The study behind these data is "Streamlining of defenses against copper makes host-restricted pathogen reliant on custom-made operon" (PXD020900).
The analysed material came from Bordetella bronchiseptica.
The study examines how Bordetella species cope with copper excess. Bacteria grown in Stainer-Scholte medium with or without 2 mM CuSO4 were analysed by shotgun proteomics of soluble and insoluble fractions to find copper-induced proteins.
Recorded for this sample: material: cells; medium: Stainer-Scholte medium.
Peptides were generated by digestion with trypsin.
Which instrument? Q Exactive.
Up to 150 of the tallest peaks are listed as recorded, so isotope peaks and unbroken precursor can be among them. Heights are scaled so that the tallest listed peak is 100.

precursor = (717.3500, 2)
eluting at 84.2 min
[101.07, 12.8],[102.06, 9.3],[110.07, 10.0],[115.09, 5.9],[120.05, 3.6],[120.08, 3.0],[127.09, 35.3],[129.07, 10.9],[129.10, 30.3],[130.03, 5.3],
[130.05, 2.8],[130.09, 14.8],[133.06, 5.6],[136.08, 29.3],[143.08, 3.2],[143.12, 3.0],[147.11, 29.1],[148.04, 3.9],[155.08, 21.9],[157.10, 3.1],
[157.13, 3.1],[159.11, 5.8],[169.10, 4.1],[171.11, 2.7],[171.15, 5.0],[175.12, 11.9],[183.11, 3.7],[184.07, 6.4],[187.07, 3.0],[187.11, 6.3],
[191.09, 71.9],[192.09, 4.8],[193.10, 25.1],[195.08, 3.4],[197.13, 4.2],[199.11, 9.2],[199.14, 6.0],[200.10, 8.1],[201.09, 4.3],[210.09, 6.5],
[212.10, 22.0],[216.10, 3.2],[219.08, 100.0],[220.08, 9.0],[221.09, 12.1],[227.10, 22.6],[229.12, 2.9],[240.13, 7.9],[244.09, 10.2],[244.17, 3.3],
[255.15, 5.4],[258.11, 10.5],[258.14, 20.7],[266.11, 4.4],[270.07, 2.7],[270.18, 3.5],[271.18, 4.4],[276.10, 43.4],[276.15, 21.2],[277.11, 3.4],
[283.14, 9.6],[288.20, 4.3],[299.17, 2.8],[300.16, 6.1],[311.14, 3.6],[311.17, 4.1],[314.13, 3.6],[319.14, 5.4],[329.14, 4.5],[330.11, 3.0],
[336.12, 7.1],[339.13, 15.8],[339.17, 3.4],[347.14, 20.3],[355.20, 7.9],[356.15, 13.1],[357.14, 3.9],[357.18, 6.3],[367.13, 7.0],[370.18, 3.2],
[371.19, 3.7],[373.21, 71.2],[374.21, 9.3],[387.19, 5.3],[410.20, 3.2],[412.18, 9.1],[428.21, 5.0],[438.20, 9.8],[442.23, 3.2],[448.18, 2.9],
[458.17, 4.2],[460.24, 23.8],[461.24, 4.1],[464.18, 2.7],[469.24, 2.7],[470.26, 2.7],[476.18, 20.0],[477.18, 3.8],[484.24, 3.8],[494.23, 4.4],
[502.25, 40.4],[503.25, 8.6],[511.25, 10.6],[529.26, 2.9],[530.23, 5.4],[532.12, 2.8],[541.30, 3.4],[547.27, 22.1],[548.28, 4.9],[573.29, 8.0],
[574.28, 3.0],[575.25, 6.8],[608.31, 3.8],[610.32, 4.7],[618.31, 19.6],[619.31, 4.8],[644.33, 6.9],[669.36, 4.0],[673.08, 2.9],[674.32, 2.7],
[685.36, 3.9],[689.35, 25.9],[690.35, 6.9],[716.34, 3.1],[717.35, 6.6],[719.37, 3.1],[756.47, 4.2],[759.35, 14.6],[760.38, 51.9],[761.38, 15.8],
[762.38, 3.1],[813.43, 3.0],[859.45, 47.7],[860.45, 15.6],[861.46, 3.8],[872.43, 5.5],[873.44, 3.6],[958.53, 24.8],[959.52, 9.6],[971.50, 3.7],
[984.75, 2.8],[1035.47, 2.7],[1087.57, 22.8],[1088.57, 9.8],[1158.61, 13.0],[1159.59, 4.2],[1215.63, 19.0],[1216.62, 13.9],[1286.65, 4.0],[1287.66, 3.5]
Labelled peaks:
147.11	y1 +K
276.15	y2 +E
373.21	y3 +P
460.24	y4 +S
547.27	y5 +S
618.31	y6 +A
689.35	y7 +A
760.38	y8 +A
859.45	y9 +V
958.53	y10 +V
1087.57	y11 +E
1158.61	y12 +A
1215.63	y13 +G
608.31	y13++
1286.65	y14 +A
219.08	b2 +M[Oxidation]A
276.10	b3 +G
347.14	b4 +A
476.18	b5 +E
575.25	b6 +V
674.32	b7 +V
129.10	y1-H2O
130.09	y1-NH3
258.14	y2-H2O
355.20	y3-H2O
442.23	y4-H2O
529.26	y5-H2O
155.08	b2-CH4SO
212.10	b3-CH4SO
283.14	b4-CH4SO
412.18	b5-CH4SO
458.17	b5-H2O
511.25	b6-CH4SO
610.32	b7-CH4SO
120.05	a1
191.09	a2
319.14	a4
717.35	precursor++
101.07	internal AG-CO
115.09	internal AA-CO
129.07	internal AG
143.08	internal AA
143.12	internal VA-CO
171.11	internal VA
171.15	internal VV-CO
199.11	internal PE-CO
199.14	internal VV
200.10	internal AGA
201.09	internal AE
227.10	internal PE
229.12	internal EV
258.11	internal GAE
270.18	internal VVA
300.16	internal AEV
314.13	internal SPE
329.14	internal AGAE
357.18	internal GAEV
102.06	immonium E
192.09	a2 isotope
220.08	b2 isotope
277.11	b3 isotope
374.21	y3 isotope
461.24	y4 isotope
477.18	b5 isotope
548.28	y5 isotope
619.31	y6 isotope
690.35	y7 isotope
761.38	y8 isotope
762.38	y8 2nd isotope
860.45	y9 isotope
861.46	y9 2nd isotope
1088.57	y11 isotope
1216.62	y13 isotope
1287.66	y14 isotope
Possible peptides:
* M[Oxidation]AGAEVVAAASSPEK | very strong
PTMs: oxidation on M1; Theoretical neutral mass: 1432.6868 Da; Bond coverage: 14 of 14; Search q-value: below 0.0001; Protein match: Chlorophyll synthesis pathway protein BchC (L490_0932, A0ABR4RH52); Residues: 176-190; Organism: Bordetella bronchiseptica; Neutral mass: 1432.685 Da; Order taken from the database: none